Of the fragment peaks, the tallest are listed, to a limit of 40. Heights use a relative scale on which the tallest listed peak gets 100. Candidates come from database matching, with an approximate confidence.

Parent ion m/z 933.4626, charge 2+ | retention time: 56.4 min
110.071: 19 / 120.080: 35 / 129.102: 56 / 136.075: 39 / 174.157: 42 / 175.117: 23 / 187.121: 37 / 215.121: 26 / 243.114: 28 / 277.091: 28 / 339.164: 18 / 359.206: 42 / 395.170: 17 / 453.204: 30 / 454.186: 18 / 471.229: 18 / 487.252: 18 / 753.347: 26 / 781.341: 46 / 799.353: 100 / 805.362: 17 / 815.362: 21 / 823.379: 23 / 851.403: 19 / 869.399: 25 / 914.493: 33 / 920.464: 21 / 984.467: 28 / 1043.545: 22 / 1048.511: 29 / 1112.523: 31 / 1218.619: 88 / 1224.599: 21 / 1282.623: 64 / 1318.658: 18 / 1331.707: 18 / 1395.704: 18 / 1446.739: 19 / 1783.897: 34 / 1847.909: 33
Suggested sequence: QNLDIGLQYM[+15.9949]EAWLR, 90%
Mods: oxidation on M10; Error: -1.9 ppm; Cleavages seen: 5 of 14; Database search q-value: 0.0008; Precursor neutral mass: 1864.911 Da; Residues whose order the peaks leave open: Q1-D4, G6-L7, Y9-L14
Peak annotations:
- 136.075: imm(Y)
- 175.117: y1+
- 339.164: b3-NH3+
- 453.204: b4-H2O+
- 454.186: b4-NH3+
- 471.229: b4+
- 920.464: y7-CH4SO+
- 984.467: y7+
- 1112.523: y8+
- 1282.623: y10+
- 1331.707: y11-CH4SO+
- 1395.704: y11+
- 1446.739: y12-CH4SO+

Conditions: Proteins were cut into peptides with trypsin.